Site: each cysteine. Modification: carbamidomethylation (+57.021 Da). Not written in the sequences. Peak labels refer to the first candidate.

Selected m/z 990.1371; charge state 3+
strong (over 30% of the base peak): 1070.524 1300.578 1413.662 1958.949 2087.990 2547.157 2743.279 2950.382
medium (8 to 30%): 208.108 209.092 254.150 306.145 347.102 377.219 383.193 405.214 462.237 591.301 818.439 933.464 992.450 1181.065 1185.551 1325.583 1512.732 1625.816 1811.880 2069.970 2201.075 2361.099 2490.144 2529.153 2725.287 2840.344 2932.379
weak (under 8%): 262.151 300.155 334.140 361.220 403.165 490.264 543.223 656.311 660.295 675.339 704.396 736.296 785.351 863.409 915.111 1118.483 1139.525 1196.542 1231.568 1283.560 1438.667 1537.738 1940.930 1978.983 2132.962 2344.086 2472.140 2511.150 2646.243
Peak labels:
* 262.151 = y2
* 361.220 = y3
* 490.264 = y4
* 704.396 = y6
* 818.439 = y7
* 933.464 = y8
* 1070.524 = y9
* 1185.551 = y10
* 1300.578 = y11
* 1413.662 = y12
* 1512.732 = y13
* 1625.816 = y14
* 1811.880 = y16
* 1958.949 = y17
* 2087.990 = y18
* 2201.075 = y19
* 2361.099 = y20
* 1181.065 = y20^2+
* 2490.144 = y21
* 2547.157 = y22
* 2646.243 = y23
* 2743.279 = y24
* 2840.344 = y25
* 1283.560 = y11-NH3
* 1940.930 = y17-H2O
* 2069.970 = y18-H2O
* 2344.086 = y20-NH3
* 2472.140 = y21-H2O
* 2529.153 = y22-H2O
* 2725.287 = y24-H2O
* 208.108 = b2-H2O
* 209.092 = b2-NH3
* 306.145 = b3-NH3
* 405.214 = b4-NH3
* 462.237 = b5-NH3
* 863.409 = b8-H2O
* 992.450 = b9-H2O
* 1139.525 = b10-H2O
* 1196.542 = b11-H2O
* 1325.583 = b12-H2O
* 1438.667 = b13-H2O
* 1537.738 = b14-H2O
* 2132.962 = b19-H2O
* 1231.568 = b22-NH3^2+
* 254.150 = int(PVG)
* 300.155 = int(GEL)
* 334.140 = int(EFG)
* 347.102 = int(GEC)
* 383.193 = int(PVGE)
* 403.165 = int(ECI)
* 543.223 = int(PVGEC)
* 656.311 = int(PVGECI)
Best hit: QPPVGECIEFGELVLDDHDNLTEVSR (prob. 0.99)
Monoisotopic mass: 2967.3920 Da | Share of listed intensity explained: 82% | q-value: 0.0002 | From protein: Biotin carboxylase (SMACR_09567, A0A8S8ZG96) | Protein positions: 1558-1583 | Precursor neutral mass: 2967.389 Da | Order taken from the database: G11-E12, L21-T22, S25-R26

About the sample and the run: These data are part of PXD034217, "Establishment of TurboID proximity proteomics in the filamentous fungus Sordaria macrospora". Source species: Sordaria macrospora. Sample details: material: mycelium; medium: Sordaria Westergaard's medium with 50 nM biotin and 40 mg/L arginine; time: 4 days growth; treatment: biotin boost 10 µM, 30 min; extract: biotin affinity purification (Strep-Tactin). The enzyme used for digestion was trypsin. The mass spectrometer used for acquisition was Q Exactive HF. Where isotope peaks gave a fragment's charge, it was converted to its singly charged m/z.